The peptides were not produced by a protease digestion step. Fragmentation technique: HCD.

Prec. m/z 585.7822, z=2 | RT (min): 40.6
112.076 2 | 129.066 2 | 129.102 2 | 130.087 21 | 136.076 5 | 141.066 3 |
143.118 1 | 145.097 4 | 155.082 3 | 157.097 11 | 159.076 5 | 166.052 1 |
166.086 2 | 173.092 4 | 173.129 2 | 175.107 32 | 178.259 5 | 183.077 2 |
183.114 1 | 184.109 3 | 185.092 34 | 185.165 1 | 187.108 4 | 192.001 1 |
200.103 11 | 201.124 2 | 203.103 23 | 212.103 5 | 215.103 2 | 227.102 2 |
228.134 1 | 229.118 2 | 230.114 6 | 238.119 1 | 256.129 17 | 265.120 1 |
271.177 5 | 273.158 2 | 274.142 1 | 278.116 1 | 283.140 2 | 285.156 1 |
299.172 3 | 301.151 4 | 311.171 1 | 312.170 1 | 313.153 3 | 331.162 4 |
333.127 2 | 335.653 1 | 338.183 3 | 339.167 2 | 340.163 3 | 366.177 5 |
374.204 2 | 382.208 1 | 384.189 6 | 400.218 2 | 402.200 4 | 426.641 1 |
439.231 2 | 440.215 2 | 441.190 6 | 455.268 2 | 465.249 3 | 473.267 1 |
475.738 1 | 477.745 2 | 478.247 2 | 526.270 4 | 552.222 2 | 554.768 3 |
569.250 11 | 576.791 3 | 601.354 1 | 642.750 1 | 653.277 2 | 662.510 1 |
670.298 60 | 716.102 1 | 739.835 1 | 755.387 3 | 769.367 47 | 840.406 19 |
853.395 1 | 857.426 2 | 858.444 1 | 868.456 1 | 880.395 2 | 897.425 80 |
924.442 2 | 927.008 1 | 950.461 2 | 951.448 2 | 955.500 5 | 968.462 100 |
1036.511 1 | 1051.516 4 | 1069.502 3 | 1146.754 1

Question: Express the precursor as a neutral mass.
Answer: Take the m/z, subtract 1.00728, multiply what remains by 2, and you get 1169.550 Da.

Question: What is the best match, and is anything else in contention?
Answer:
#1 TTAGAVTQCYR 99%

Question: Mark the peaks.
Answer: [(129.07, "AG internal"), (136.08, "immonium Y"), (145.10, "TA-CO internal"), (155.08, "TA-H2O internal"), (173.09, "TA internal"), (173.13, "VT-CO internal"), (175.11, "a(2)"), (183.11, "VT-H2O internal"), (185.09, "b(2)-H2O"), (200.10, "AGA internal"), (201.12, "VT internal"), (203.10, "b(2)"), (212.10, "TQ-H2O internal"), (228.13, "GAV internal"), (230.11, "TQ internal"), (256.13, "b(3)-H2O"), (274.14, "b(3)"), (299.17, "AGAV internal"), (301.15, "TAGA internal"), (313.15, "b(4)-H2O"), (331.16, "b(4)"), (335.65, "y(5)++"), (338.18, "y(2)"), (374.20, "a(5)"), (384.19, "b(5)-H2O"), (400.22, "AVTQ internal"), (402.20, "b(5)"), (440.22, "y(8)-H2O++"), (441.19, "y(3)"), (552.22, "y(4)-NH3"), (569.25, "y(4)"), (653.28, "y(5)-NH3"), (670.30, "y(5)"), (769.37, "y(6)"), (840.41, "y(7)"), (880.40, "y(8)-NH3"), (897.43, "y(8)"), (950.46, "y(9)-H2O"), (968.46, "y(9)"), (1069.50, "y(10)")]

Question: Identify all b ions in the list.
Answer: b2, b3, b4 and b5.